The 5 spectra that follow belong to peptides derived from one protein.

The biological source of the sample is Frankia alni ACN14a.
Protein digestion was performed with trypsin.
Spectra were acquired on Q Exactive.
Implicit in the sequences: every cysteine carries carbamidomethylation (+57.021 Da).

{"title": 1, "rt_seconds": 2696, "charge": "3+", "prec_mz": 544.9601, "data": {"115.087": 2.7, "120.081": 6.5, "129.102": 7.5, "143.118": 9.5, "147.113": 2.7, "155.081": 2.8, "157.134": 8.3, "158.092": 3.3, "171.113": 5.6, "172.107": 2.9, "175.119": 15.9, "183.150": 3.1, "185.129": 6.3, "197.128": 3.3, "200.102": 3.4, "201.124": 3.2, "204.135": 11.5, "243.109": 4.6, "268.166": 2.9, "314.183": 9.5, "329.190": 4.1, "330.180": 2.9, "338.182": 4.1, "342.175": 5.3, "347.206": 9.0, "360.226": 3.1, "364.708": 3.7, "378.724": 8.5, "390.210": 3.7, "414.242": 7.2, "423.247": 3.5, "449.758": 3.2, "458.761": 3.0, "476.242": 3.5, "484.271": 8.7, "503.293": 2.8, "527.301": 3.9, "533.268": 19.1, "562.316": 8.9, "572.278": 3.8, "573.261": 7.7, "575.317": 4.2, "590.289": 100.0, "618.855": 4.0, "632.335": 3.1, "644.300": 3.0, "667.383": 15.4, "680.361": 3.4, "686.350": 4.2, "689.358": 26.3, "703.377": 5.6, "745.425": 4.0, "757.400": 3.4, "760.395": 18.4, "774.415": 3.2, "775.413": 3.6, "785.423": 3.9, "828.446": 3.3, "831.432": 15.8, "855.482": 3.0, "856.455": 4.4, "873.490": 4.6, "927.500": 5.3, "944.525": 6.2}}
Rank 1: QAFKDIVAAVGGETAR - near certain, 99%
Annotation:
immonium F	120.081
internal VA-CO	143.118
y1-NH3	158.092
internal VA	171.113
a2	172.107
y1	175.119
b2	200.102
y3-H2O	329.190
y3-NH3	330.180
y3	347.206
y4	476.242
y5	533.268
b5-H2O	572.278
b5-NH3	573.261
b5	590.289
b6-NH3	686.350
y7	689.358
b6	703.377
y8	760.395
b7-NH3	785.423
y9	831.432
b8-H2O	855.482
b8-NH3	856.455
b8	873.490
b9-NH3	927.500
b9	944.525

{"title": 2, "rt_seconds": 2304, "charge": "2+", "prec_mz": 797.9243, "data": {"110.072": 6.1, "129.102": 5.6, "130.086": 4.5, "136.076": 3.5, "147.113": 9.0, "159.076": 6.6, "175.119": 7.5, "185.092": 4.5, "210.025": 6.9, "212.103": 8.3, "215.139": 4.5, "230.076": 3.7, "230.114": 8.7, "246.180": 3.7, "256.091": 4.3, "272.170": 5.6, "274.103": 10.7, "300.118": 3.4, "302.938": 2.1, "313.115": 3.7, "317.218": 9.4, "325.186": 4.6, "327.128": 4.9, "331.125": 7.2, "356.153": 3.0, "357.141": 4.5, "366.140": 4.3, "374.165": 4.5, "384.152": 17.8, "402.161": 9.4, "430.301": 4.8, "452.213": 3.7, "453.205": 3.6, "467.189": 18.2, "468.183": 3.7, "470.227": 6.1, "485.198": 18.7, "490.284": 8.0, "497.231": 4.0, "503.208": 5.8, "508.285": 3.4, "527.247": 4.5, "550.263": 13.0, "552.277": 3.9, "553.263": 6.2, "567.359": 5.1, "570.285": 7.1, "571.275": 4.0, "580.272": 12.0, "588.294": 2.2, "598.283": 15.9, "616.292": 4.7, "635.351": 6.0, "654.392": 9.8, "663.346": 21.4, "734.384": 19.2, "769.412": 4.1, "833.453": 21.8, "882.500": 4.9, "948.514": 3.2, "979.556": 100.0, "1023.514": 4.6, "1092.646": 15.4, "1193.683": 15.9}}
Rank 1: TGDGATLPLDSHIAVK - near certain, 99%
Annotation:
immonium H	110.072
y1-H2O	129.102
y1-NH3	130.086
y1	147.113
b2	159.076
internal GAT-H2O	212.103
internal TL	215.139
internal GDG	230.076
internal GAT	230.114
y2	246.180
b3-H2O	256.091
b3	274.103
b4-H2O	313.115
y3	317.218
b4	331.125
a5	374.165
b5-H2O	384.152
b5	402.161
y4	430.301
internal LDSH	453.205
b6-H2O	485.198
y9++	490.284
b6	503.208
internal PLDSH	550.263
y5	567.359
a7	588.294
b7-H2O	598.283
b7	616.292
y6	654.392
internal PLDSHI	663.346
y7	769.412
y8	882.500
y9	979.556
y10	1092.646
y11	1193.683

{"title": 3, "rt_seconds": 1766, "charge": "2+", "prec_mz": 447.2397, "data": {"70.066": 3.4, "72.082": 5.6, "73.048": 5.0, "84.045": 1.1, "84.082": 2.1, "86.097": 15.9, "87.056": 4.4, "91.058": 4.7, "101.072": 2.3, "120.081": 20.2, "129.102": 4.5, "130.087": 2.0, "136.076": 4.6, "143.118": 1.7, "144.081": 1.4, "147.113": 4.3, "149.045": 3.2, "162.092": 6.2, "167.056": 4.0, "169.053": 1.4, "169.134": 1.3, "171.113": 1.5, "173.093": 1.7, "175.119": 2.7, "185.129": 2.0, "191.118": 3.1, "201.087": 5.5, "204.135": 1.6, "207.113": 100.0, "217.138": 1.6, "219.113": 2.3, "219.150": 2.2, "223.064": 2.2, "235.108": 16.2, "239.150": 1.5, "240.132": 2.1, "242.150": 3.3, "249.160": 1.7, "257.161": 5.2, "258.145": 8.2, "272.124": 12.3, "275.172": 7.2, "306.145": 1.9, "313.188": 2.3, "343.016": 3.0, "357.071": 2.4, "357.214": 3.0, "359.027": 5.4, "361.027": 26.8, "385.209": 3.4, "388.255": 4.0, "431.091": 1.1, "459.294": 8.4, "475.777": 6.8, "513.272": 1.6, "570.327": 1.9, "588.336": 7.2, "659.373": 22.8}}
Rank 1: SFAEALQK - near certain, 99%
Annotation:
immonium E-H2O	84.045
immonium K-NH3	84.082
immonium L/I	86.097
immonium Q	101.072
immonium F	120.081
y1-H2O	129.102
y1-NH3	130.087
y1	147.113
internal AE-CO	173.093
internal AL	185.129
internal FA-CO	191.118
internal AE	201.087
a2	207.113
internal FA	219.113
b2	235.108
internal LQ	242.150
y2-H2O	257.161
y2-NH3	258.145
internal AEA	272.124
y2	275.172
b3	306.145
internal ALQ	313.188
internal AEAL	385.209
y3	388.255
y4	459.294
y5-H2O	570.327
y5	588.336
y6	659.373

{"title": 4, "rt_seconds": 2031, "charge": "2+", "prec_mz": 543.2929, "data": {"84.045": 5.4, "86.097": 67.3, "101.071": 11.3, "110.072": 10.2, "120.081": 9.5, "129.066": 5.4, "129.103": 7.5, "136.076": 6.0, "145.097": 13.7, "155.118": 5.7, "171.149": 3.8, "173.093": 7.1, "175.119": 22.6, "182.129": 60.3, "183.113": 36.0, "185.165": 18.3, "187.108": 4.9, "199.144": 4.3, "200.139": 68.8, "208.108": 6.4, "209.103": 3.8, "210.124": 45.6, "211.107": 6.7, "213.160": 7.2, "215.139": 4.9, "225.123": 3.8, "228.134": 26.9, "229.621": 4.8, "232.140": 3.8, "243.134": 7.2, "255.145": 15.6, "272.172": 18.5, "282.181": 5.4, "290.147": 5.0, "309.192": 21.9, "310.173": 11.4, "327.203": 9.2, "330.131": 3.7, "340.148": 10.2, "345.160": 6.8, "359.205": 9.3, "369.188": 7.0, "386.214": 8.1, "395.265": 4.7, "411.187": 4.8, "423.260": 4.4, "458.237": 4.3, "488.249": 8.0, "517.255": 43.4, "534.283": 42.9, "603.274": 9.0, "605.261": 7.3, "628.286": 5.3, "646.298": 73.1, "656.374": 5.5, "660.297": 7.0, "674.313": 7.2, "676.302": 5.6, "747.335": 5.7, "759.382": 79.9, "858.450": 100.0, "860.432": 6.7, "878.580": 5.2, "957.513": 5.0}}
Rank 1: QVVIEMNPR - near certain, 99%
Annotation:
immonium E-H2O	84.045
immonium L/I	86.097
a1	101.071
internal VV-CO	171.149
y1	175.119
internal VI-CO	185.165
internal VV	199.144
a2	200.139
b2-H2O	210.124
b2-NH3	211.107
internal VI	213.160
internal IE-CO	215.139
internal IE-H2O	225.123
b2	228.134
internal IE	243.134
y2-NH3	255.145
y2	272.172
b3-H2O	309.192
b3-NH3	310.173
b3	327.203
y3-NH3	369.188
y3	386.214
b4-NH3	423.260
y4	517.255
parent-H2O++	534.283
y5-H2O	628.286
y5	646.298
y6	759.382
y7	858.450
y8	957.513

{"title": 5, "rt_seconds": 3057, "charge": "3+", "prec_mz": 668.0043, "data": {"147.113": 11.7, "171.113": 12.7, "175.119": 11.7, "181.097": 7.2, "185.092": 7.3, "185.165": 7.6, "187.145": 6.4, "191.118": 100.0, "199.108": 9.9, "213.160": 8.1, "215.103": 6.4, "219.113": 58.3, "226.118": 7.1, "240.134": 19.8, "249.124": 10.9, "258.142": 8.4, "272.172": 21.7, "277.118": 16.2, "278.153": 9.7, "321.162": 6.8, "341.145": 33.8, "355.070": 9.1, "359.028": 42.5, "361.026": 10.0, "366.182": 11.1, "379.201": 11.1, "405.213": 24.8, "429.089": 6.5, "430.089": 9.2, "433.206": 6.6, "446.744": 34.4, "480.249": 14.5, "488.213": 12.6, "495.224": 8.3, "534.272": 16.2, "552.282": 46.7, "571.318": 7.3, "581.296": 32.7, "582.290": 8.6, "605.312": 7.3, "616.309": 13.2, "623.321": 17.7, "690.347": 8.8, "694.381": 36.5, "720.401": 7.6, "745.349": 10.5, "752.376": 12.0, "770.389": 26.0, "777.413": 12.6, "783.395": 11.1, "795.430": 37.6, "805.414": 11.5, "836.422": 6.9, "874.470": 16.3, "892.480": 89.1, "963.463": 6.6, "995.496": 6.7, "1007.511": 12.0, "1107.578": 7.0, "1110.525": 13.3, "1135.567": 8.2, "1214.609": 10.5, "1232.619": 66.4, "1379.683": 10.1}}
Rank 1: FAFEKFPGADPTLTTTMK - near certain, 99%
Annotation:
y1	147.113
internal PT-CO	171.113
y3-H2O++	181.097
a2	191.118
internal PT	199.108
b2	219.113
internal PGA	226.118
internal FE-CO	249.124
internal FE	277.118
y2	278.153
internal PGAD	341.145
b3	366.182
y3	379.201
internal FEK	405.213
y8++	446.744
y4	480.249
b4	495.224
internal FEKF	552.282
y5	581.296
b5-H2O	605.312
b5	623.321
y13++	690.347
y6	694.381
b6-H2O	752.376
b6	770.389
y7-H2O	777.413
y7	795.430
y8-H2O	874.470
y8	892.480
b9	995.496
y9	1007.511
b10	1110.525
y11	1135.567
y12-H2O	1214.609
y12	1232.619
y13	1379.683

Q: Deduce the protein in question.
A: Carbamoyl phosphate synthase large chain (carB, Q0RF81).

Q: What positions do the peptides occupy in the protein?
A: QAFKDIVAAVGGETAR (130-145), QVVIEMNPR (295-303), FAFEKFPGADPTLTTTMK (361-378), SFAEALQK (389-396), TGDGATLPLDSHIAVK (879-894).

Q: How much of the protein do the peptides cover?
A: Covered: 67 of 1261 residues = 5%.